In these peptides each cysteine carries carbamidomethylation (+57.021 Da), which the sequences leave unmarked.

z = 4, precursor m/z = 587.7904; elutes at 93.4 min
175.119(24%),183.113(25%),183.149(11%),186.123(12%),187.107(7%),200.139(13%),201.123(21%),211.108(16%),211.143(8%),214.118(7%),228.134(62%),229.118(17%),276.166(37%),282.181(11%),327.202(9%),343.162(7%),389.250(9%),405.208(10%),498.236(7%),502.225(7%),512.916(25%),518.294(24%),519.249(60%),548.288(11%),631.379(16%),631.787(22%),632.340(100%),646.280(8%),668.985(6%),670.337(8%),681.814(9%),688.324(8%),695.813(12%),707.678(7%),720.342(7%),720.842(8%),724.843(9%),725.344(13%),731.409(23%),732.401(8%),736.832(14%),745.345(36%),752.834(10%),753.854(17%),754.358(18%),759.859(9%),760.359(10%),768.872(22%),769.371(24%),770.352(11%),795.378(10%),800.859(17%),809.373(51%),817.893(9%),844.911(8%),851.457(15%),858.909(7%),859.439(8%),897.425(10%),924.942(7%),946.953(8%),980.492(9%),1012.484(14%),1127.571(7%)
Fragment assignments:
175.12,y1
276.17,y2
405.21,y3
519.25,y4
632.34,y5
731.41,y6
720.34,y12++
768.87,y13++
897.43,y16++
946.95,y17++
228.13,b2
327.20,b3
670.34,b6
502.23,y4-NH3
759.86,y13-H2O++
760.36,y13-NH3++
211.11,b2-NH3
200.14,a2
183.11,int TV-H2O
186.12,int NV-CO
201.12,int TV
214.12,int NV
229.12,int VE
343.16,int NVE
720.84,y12++ isotope
769.37,y13++ isotope
Interpretation: LNVEVDAAPTVDLNQVLNETR with a calcium ion in place of two protons (+37.947 Da); the site is not settled
Est. probability: 90%
Protein match: Keratin, type I cuticular Ha3-I (KRT33A, O76009)
Organism: Homo sapiens
Neutral mass: 2347.132 Da

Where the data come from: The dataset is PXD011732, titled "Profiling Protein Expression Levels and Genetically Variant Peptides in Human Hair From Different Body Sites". Sample from Homo sapiens. The peptides result from digestion with trypsin. Which instrument and fragmentation? Q Exactive and HCD.